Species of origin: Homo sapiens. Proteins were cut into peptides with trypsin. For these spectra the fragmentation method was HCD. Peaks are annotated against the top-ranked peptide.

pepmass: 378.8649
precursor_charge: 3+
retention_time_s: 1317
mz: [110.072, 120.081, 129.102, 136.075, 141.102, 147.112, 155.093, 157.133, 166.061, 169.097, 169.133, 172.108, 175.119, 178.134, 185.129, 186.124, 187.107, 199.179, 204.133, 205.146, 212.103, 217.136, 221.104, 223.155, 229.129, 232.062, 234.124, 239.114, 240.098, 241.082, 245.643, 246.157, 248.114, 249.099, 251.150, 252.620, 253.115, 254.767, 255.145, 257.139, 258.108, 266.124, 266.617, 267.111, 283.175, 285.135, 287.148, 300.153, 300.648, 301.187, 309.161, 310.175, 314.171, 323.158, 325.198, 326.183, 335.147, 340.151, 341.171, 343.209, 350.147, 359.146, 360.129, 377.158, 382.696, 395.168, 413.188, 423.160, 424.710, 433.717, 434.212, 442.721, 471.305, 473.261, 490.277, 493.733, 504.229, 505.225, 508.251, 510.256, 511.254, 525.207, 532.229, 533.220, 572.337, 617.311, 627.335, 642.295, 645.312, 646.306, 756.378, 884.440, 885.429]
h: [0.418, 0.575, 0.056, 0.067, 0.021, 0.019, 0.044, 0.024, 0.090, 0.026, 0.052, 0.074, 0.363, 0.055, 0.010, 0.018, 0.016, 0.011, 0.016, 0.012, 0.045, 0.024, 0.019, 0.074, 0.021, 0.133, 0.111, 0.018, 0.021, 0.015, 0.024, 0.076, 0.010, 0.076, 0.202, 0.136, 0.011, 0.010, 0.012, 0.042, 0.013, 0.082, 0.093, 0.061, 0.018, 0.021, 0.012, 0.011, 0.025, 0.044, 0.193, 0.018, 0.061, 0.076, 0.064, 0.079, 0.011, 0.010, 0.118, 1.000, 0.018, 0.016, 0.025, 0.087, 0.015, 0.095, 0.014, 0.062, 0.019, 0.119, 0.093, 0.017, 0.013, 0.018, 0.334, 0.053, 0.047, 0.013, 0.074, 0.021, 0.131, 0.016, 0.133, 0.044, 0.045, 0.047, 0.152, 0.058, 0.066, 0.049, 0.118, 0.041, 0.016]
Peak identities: y1 +R = 175.119, y2 +A = 246.157, y3 +P = 343.209, y3(2+) = 172.108, y4 +F = 490.277, y4(2+) = 245.643, y5 +H = 627.335, y5(2+) = 314.171, y6 +E = 756.378, y7 +Q = 884.440, y7(2+) = 442.721, y8(2+) +H = 511.254, y8(3+) = 341.171, b2 +LH = 251.150, b4 +QE = 508.251, b5 +H = 645.312, b5(2+) = 323.158, y2-NH3 = 229.129, y3-H2O = 325.198, y3-NH3 = 326.183, y7-H2O(2+) = 433.717, y7-NH3(2+) = 434.212, a2 = 223.155, a5 = 617.311, internal PA-CO = 141.102, internal PA = 169.097, internal QE-H2O = 240.098, internal HF-CO = 257.139, internal QE = 258.108, internal HQ = 266.124, internal HF = 285.135, internal HQE-H2O = 377.158, internal HQE = 395.168, internal HQEH = 532.229, H immonium = 110.072, F immonium = 120.081
Call: LHQEHFPAR 0.99
PTMs: none; Chemical formula: C51H75N17O13; Calculated monoisotopic mass: 1133.5730 Da; Error: -0.1 ppm; Explained intensity: 70%; From protein: C5a anaphylatoxin chemotactic receptor 2 (C5AR2, Q9P296); Position in protein: 175-183; Species: Homo sapiens; Order not shown by the fragments: none